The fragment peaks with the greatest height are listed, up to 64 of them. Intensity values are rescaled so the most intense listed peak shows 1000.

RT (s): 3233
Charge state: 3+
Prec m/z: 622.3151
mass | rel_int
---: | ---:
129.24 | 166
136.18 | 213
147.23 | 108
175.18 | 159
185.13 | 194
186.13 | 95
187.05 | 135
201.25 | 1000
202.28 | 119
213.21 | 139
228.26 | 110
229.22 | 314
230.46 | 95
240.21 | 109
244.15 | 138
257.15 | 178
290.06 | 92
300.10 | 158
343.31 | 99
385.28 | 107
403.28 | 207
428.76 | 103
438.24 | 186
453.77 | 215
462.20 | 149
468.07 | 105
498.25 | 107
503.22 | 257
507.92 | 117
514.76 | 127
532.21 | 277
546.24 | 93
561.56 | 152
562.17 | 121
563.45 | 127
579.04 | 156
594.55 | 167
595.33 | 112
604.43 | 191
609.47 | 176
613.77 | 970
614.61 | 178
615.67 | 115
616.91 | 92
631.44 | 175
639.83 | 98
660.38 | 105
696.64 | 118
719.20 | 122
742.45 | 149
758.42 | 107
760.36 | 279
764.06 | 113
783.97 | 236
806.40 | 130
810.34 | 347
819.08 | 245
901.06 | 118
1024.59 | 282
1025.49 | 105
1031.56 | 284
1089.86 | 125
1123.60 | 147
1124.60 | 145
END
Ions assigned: 175.18 y1 | 290.06 y2 | 403.28 y3 | 532.21 y4 | 631.44 y5 | 760.36 y6 | 1024.59 y8 | 1123.60 y9 | 719.20 y12^2+ | 819.08 y14^2+ | 229.22 b2 | 742.45 b7 | 385.28 y3-18 | 201.25 a2 | 136.18 imm(Y) | 1025.49 y8 isotope
Possible identities:
1) DLAEGQKVTYEVEIDR (confidence 99%)
Molecular formula: C80H129N21O30
Theoretical neutral mass: 1863.9214 Da
Precursor mass error: +1.1 ppm
Matched intensity: 33%
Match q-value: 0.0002
Observed mass: 1863.923 Da

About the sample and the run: Taxonomy: Methylorubrum extorquens PA1. Peptides were produced with trypsin as the protease. How were the spectra acquired? On Orbitrap Fusion, using HCD. Expect fragment mass errors of up to 0.5 m/z.